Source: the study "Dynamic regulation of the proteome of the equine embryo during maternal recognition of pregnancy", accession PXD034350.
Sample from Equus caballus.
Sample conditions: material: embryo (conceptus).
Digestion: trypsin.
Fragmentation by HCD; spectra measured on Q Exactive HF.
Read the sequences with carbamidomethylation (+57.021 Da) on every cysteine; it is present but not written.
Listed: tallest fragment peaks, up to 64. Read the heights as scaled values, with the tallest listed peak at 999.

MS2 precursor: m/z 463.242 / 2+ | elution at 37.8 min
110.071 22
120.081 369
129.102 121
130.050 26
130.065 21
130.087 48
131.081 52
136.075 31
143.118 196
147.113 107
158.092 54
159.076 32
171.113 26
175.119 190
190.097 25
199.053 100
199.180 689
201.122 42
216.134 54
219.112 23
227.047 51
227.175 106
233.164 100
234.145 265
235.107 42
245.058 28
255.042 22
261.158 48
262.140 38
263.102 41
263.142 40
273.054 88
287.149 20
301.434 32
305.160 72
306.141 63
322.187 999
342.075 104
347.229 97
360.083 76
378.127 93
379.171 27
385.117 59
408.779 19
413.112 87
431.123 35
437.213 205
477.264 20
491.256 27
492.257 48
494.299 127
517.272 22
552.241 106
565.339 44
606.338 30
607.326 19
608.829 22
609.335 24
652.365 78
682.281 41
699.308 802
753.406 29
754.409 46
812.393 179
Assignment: IIFDDFR
Chance of being right: 99%
Modified residues: none
Chemical formula: C44H64N10O12
Explained intensity: 61%
Order taken from the database: none
Annotation:
- 175.119: y1
- 322.187: y2
- 437.213: y3
- 552.241: y4
- 699.308: y5
- 812.393: y6
- 227.175: b2
- 158.092: y1-NH3
- 305.160: y2-NH3
- 682.281: y5-NH3
- 199.180: a2
- 233.164: internal IF-CO
- 235.107: internal FD-CO
- 261.158: internal IF
- 263.102: internal FD
- 378.127: internal FDD
- 120.081: Imm-F